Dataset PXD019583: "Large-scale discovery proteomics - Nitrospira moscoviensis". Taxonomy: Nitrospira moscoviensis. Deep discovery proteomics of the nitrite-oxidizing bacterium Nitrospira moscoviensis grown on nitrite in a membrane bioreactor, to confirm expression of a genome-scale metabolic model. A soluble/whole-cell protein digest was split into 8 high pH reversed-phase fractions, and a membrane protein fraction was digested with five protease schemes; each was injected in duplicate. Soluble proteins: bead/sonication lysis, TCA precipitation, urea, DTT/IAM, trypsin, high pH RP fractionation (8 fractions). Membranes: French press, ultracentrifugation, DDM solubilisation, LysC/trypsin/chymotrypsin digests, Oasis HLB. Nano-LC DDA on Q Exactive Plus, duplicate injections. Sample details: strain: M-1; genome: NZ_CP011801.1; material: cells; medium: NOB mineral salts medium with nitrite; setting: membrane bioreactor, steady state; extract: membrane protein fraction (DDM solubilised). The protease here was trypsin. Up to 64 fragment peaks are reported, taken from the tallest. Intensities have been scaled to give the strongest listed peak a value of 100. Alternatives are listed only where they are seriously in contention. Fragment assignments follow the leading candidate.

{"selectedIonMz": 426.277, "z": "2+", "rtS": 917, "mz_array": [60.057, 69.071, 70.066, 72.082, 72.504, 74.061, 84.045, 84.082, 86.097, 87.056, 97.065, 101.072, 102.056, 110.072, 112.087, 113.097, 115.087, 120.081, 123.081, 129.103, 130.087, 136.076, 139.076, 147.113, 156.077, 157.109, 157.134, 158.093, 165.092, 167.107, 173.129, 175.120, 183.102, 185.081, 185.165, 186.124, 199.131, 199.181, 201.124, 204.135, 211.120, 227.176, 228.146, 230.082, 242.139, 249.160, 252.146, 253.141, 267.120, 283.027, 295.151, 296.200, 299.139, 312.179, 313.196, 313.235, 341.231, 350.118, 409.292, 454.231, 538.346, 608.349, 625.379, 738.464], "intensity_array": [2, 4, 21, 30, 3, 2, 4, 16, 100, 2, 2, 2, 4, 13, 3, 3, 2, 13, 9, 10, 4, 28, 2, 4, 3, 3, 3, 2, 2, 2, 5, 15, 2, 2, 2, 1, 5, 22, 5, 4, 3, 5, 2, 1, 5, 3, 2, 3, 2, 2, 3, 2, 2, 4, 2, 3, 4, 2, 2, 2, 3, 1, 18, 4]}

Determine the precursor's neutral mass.
The m/z less the proton mass (1.00728), all multiplied by 2, is 850.539 Da.

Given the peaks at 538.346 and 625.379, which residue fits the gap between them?
The residue matching the gap of 87.033 is serine (S), residue mass 87.032.

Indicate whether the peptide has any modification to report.
None to report.

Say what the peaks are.
175.120 -> y1 +R; 312.179 -> y2 +H; 538.346 -> y4 +LI; 625.379 -> y5 +S; 313.196 -> y5 2+; 738.464 -> y6 +L; 227.176 -> b2 +IL; 157.109 -> y1-H2O; 158.093 -> y1-NH3; 295.151 -> y2-NH3; 608.349 -> y5-NH3; 296.200 -> b3-H2O; 199.181 -> a2; 173.129 -> internal LS-CO; 201.124 -> internal LS; 86.097 -> L/I immonium; 110.072 -> H immonium; 112.087 -> R-NH3 immonium

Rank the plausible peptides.
ILSLIHR, probability 0.99

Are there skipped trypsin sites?
No missed cleavages.

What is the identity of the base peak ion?
At m/z 86.097 the ion is L/I immonium, which denotes the immonium ion of leucine or isoleucine.

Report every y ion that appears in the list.
y1, y2, y4, y5 and y6.

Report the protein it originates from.
Uncharacterized protein (NITMOv2_4574, A0A0K2GK18), residues 117 to 123.